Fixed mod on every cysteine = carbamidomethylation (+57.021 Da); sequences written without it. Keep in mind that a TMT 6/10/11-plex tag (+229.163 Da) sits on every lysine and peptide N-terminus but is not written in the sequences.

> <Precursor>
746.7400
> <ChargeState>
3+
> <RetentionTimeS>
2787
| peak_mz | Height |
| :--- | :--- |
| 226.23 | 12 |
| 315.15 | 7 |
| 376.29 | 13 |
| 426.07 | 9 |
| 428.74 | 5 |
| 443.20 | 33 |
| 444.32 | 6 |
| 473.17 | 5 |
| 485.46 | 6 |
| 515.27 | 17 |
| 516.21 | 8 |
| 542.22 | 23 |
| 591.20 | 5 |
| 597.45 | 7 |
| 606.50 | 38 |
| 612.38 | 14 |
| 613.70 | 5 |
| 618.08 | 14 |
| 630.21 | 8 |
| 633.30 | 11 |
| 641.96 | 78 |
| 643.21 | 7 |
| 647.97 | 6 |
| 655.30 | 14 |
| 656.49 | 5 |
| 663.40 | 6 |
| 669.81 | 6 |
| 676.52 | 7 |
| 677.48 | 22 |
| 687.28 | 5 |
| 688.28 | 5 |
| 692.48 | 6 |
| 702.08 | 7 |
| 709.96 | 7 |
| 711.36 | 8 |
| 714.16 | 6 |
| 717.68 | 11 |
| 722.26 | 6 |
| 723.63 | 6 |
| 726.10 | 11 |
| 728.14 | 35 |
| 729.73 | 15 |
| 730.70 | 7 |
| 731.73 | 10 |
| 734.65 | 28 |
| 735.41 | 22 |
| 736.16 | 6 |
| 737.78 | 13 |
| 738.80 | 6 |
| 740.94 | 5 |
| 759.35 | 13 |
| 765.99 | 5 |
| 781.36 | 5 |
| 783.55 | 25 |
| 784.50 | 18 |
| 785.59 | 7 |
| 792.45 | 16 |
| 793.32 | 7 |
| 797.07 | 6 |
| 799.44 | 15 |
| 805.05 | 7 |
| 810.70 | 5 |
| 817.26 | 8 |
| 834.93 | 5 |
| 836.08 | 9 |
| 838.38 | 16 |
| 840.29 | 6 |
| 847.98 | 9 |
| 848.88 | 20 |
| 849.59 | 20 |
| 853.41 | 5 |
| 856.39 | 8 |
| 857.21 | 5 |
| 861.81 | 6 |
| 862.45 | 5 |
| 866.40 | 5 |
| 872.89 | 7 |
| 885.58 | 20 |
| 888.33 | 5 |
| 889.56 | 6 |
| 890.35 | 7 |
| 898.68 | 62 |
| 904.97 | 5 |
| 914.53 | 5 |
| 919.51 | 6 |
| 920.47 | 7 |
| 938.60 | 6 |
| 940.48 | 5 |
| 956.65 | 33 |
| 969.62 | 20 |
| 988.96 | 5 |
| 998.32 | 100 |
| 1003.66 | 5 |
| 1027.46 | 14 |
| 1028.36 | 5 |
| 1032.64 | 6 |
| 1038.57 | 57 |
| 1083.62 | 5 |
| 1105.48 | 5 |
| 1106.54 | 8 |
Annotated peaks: y3 (315.15) | y4 (443.20) | y4 13C (444.32) | y5 (542.22) | b10²⁺ (606.50) | b11²⁺ (641.96) | y6 (655.30) | y6 13C (656.49) | b12²⁺ (677.48) | b13²⁺ (728.14) | b14-H2O²⁺ (783.55) | b14²⁺ (792.45) | b6 (799.44) | b7-H2O (838.38) | b15²⁺ (848.88) | b7 (856.39) | b7 13C (857.21) | y8 (885.58) | b16²⁺ (898.68) | y9 (956.65) | b8 (969.62) | b18²⁺ (998.32) | y10 (1027.46) | y10 13C (1028.36) | b9 (1083.62)
Likeliest peptide: LNEAAAGLNQAATELVQAS(-h2o)R (confidence 85%)
PTMs: dehydration on S19; Theoretical neutral mass: 2237.1967 Da; Precursor error: +0.7 ppm; Bonds covered: 13 of 19; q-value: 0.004; Protein: Talin-1 (TLN1, Q9Y490); Precursor neutral mass: 2237.198 Da

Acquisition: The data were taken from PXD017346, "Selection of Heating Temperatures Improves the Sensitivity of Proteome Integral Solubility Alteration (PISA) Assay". Source species: Homo sapiens. The study evaluates how the choice of heating temperatures affects the sensitivity of the proteome integral solubility alteration (PISA) thermal shift assay. Human cell line lysate was treated with a ligand (here 10 mM NAD) or control, heated at selected temperatures (52 and 54 °C), and the soluble fractions were compared by TMT-based quantitative proteomics. Sample conditions: material: cell line lysate. The proteins underwent trypsin digestion. For these measurements the instrument was Orbitrap Fusion and fragmentation was done by CID. Fragment tolerance: 0.5 m/z.